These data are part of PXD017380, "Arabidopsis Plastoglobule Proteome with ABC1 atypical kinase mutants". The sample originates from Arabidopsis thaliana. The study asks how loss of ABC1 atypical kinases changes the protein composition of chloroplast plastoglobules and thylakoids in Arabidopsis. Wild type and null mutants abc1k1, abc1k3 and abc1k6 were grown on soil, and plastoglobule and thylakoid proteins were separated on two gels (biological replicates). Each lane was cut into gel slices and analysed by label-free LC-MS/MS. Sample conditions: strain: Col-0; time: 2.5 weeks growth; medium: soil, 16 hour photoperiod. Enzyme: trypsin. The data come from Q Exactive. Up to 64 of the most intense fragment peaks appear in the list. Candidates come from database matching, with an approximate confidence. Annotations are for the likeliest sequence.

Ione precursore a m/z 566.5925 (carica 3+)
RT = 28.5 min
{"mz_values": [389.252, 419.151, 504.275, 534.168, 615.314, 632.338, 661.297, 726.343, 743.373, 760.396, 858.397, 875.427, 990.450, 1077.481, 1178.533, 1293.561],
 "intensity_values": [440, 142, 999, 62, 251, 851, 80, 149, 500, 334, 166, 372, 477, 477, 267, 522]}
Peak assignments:
389.252	y3 +ITR
504.275	y4 +D
632.338	y5 +Q
760.396	y6 +Q
875.427	y7 +D
990.450	y8 +D
1077.481	y9 +S
1178.533	y10 +T
1293.561	y11 +D
615.314	y5-NH3
743.373	y6-NH3
858.397	y7-NH3
Proposed peptide: GLAYDTSDDQQDITR, almost certain
Precursor error: +1.0 ppm
Matched intensity: 93%
Cleavages seen: 9 of 14
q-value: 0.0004
Order taken from the database: G1-Y4, I13-R15